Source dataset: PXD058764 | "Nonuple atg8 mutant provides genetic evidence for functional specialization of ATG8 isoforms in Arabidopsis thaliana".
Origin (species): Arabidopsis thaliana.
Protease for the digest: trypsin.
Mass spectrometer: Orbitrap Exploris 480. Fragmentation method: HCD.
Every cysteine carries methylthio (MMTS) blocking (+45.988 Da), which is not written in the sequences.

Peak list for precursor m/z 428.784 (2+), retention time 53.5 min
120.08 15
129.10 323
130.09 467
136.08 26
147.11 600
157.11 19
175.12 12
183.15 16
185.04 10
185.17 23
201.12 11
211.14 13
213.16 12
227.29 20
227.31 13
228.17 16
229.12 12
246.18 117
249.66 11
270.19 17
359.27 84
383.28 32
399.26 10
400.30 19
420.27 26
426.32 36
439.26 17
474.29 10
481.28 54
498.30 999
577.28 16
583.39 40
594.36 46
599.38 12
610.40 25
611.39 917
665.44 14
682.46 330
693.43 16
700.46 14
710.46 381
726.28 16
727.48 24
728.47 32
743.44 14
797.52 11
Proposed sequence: RLIDLVK 0.98
Modifications: none
Molecular formula: C39H73N11O10
Explained intensity: 92%
Stretches of unproven order: none
Assignments:
129.10 → y1-H2O
130.09 → y1-NH3
147.11 → y1
185.17 → internal-LV-CO
201.12 → internal-ID-CO
213.16 → internal-LV
228.17 → y2-H2O
229.12 → internal-ID
246.18 → y2
249.66 → b4++
270.19 → b2
359.27 → y3
383.28 → b3
420.27 → parent-NH3++
474.29 → y4
481.28 → b4-NH3
498.30 → b4
583.39 → a5
594.36 → b5-NH3
611.39 → b5
682.46 → a6
693.43 → b6-NH3
700.46 → y6
710.46 → b6